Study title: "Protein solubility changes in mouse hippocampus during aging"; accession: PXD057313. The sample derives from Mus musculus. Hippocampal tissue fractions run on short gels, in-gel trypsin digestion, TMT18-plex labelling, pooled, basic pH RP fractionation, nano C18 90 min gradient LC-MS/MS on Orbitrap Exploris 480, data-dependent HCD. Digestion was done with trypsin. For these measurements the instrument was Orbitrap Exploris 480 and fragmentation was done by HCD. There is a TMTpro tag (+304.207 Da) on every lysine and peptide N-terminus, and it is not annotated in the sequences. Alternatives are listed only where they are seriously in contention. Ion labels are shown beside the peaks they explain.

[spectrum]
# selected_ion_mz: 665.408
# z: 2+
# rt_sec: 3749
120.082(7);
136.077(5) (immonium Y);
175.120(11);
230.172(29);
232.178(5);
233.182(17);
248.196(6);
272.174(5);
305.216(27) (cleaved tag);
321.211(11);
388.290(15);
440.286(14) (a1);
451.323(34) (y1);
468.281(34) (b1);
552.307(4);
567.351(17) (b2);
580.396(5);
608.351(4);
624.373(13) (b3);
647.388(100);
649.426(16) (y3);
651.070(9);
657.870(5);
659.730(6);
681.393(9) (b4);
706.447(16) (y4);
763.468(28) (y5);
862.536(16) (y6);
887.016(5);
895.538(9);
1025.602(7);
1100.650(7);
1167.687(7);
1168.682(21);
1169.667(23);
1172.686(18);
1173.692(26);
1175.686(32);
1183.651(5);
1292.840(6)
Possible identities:
* YVGGPTK (0.98)
Chemical formula: C49[13C]14H102N10[15N]4O16 | Calculated monoisotopic mass: 1328.7949 Da | Share of listed intensity explained: 36% | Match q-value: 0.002 | Protein match: Tripeptidyl-peptidase 1 (Tpp1, O89023) | Position in protein: 141-147 | Measured neutral mass: 1328.801 Da | Order taken from the database: P5-T6